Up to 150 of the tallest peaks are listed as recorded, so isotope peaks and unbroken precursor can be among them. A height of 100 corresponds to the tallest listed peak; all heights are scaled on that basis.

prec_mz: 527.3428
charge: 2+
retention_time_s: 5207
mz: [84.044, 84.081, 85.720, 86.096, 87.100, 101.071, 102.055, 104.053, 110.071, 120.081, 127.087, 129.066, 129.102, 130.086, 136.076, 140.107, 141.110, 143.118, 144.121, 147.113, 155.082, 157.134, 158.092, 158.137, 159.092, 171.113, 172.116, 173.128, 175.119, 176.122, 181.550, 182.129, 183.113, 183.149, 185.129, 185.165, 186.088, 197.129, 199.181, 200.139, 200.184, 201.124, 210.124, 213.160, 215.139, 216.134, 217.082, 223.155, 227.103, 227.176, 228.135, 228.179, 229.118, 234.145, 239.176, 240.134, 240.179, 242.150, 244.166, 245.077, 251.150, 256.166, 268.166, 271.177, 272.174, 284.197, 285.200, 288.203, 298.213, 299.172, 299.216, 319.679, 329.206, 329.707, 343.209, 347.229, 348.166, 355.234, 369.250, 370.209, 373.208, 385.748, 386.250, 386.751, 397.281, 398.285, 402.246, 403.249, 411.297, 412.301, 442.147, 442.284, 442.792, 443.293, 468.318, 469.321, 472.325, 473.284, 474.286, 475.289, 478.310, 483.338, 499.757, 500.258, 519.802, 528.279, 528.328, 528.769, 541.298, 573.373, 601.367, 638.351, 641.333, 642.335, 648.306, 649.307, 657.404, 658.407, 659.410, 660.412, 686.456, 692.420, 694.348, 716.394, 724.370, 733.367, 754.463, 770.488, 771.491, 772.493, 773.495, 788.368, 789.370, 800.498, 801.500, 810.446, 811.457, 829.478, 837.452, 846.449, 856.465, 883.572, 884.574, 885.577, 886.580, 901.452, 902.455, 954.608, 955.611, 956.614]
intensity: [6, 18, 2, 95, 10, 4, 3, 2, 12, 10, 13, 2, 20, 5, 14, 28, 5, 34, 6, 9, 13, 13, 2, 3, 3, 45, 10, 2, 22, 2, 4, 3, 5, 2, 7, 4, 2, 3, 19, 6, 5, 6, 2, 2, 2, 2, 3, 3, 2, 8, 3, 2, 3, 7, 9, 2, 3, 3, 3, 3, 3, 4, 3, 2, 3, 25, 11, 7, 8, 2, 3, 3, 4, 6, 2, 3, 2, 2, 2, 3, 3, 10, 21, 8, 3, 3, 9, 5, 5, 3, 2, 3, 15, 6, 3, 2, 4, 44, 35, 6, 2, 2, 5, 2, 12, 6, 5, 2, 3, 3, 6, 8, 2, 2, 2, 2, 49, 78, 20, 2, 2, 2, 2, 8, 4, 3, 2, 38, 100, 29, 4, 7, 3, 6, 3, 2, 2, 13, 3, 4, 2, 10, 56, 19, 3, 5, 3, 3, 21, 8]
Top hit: IGILQQLLR 0.95
Modified residues: none; Monoisotopic mass: 1052.6706 Da; Error: +0.4 ppm; Intensity explained: 28%; Bond coverage: 5 of 8; Residues whose order the peaks leave open: I1-G2, Q5-L7
Interpreted peaks: 175.119 -> y1 | 288.203 -> y2 | 657.404 -> y5 | 329.206 -> y5^2 | 770.488 -> y6 | 385.748 -> y6^2 | 883.572 -> y7 | 171.113 -> b2 | 284.197 -> b3 | 397.281 -> b4 | 158.092 -> y1-17 | 271.177 -> y2-17 | 143.118 -> a2 | 355.234 -> int. ILQ | 370.209 -> int. LQQ | 84.044 -> Q-17 immonium | 86.096 -> L/I immonium | 101.071 -> Q immonium | 87.100 -> L/I immonium+i | 144.121 -> a2+i | 172.116 -> b2+i | 176.122 -> y1+i | 285.200 -> b3+i
Probably co-isolated: GPLM(+15.99)MYISK, 2+, precursor 528.27. Ions: 147.113 -> y1 | 155.082 -> b2 | 234.145 -> y2 | 268.166 -> b3 | 347.229 -> y3 | 641.333 -> y5 | 788.368 -> y6 | 901.452 -> y7

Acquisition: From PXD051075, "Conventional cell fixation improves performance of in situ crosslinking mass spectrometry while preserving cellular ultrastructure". Species in the dataset: Escherichia coli and Homo sapiens. Sample conditions: strain: A549; material: cells; treatment: no fixation; dose: 1 mM labeling reagent; time: 30 min labeling; medium: Ham's F-12K with 10% FBS. Protein cleavage by trypsin. Data were collected with HCD fragmentation on Orbitrap Eclipse.